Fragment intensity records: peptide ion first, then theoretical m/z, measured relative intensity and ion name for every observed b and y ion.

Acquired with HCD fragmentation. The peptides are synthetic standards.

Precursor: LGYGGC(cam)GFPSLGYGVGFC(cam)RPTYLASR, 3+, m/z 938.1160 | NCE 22
175.119	3	y1
334.176	4	b3
391.198	4	b4
448.219	5	b5
608.250	10	b6
664.332	7	y11(2+)
742.377	10	y13(2+)
812.340	23	b8
852.420	15	y15(2+)
908.962	5	y16(2+)
952.478	6	y17(2+)
1001.004	100	y18(2+)
1074.538	9	y19(2+)
1103.049	20	y20(2+)
1109.508	3	b11
1183.064	6	y21(2+)
1184.038	10	b22(2+)
1211.575	7	y22(2+)
1240.086	9	y23(2+)
1240.580	27	b23(2+)

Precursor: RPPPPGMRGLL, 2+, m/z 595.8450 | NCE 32
132.102	44	y1
254.161	15	b2
372.215	10	y7(2+)
420.742	19	y8(2+)
445.245	14	b8(2+)
469.268	13	y9(2+)
517.794	27	y10(2+)
530.298	13	b10(2+)
743.423	12	y7
840.476	20	y8
937.529	29	y9
1034.582	100	y10

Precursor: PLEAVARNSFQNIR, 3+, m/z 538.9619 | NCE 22
175.119	1	y1
211.144	17	b2
340.187	7	b3
369.219	1	b7(2+)
402.246	1	y3
411.224	3	b4
426.240	1	b8(2+)
469.756	1	b9(2+)
510.292	2	b5
517.778	2	y8(2+)
530.305	3	y4
543.291	1	b10(2+)
553.297	9	y9(2+)
602.831	10	y10(2+)
607.320	1	b11(2+)
638.349	25	y11(2+)
664.341	1	b12(2+)
677.373	1	y5
702.871	100	y12(2+)
759.413	31	y13(2+)
764.405	1	y6
878.448	1	y7

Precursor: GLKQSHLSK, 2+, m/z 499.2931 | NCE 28
147.113	100	y1
171.113	20	b2
234.145	42	y2
347.229	11	y3
414.240	41	y7(2+)
426.240	7	b8(2+)
571.320	17	y5
651.357	11	b6
699.378	38	y6
764.441	15	b7
827.473	17	y7

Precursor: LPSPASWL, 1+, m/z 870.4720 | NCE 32
211.144	14	b2
298.176	16	b3
318.181	13	y2
395.229	5	b4
405.213	11	y3
466.266	23	b5
476.250	2	y4
553.298	17	b6
573.303	100	y5
660.335	10	y6
739.377	15	b7
757.388	30	y7

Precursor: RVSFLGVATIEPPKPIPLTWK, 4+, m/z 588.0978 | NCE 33
147.113	7	y1
302.184	3	b5(2+)
322.692	2	y5(2+)
330.695	5	b6(2+)
333.192	11	y2
343.209	3	b3
380.229	3	b7(2+)
415.748	2	b8(2+)
427.760	2	y7(2+)
434.240	7	y3
466.272	3	b9(2+)
490.277	46	b4
540.334	4	y9(2+)
547.324	2	y4
588.861	100	y10(2+)
603.361	12	b5
644.377	38	y5
653.382	8	y11(2+)
660.383	96	b6
709.924	9	y12(2+)
759.451	30	b7
760.448	42	y13(2+)
795.966	36	y14(2+)
796.962	18	b15(2+)
830.488	8	b8
845.501	5	y15(2+)
854.513	17	y7
874.011	8	y16(2+)
931.536	4	b9
1079.661	5	y9
1176.714	17	y10

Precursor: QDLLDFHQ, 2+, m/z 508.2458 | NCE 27
147.076	15	y1
244.093	23	b2
284.135	27	y2
330.161	6	y5(2+)
357.177	15	b3
386.703	4	y6(2+)
431.204	49	y3
435.211	8	b7(2+)
444.217	1	y7(2+)
470.261	2	b4
546.231	100	y4
585.288	2	b5
659.315	50	y5
732.356	1	b6
772.399	23	y6
869.415	3	b7
887.426	10	y7

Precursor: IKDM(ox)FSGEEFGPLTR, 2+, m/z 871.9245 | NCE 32
175.119	70	y1
242.186	50	b2
276.167	33	y2
357.213	49	b3
486.303	36	y4
651.317	13	b5
690.393	66	y6
815.383	9	y14(2+)
819.436	45	y7
948.479	20	y8
1005.500	70	y9
1092.532	100	y10
1239.600	45	y11
1386.636	12	y12
1501.663	19	y13

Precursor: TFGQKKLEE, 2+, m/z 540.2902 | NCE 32
148.060	27	y1
249.123	32	b2
416.232	50	y7(2+)
466.764	23	b8(2+)
489.766	52	y8(2+)
518.282	23	y4
646.377	31	y5
690.393	9	b6
803.477	12	b7
831.457	100	y7
932.520	9	b8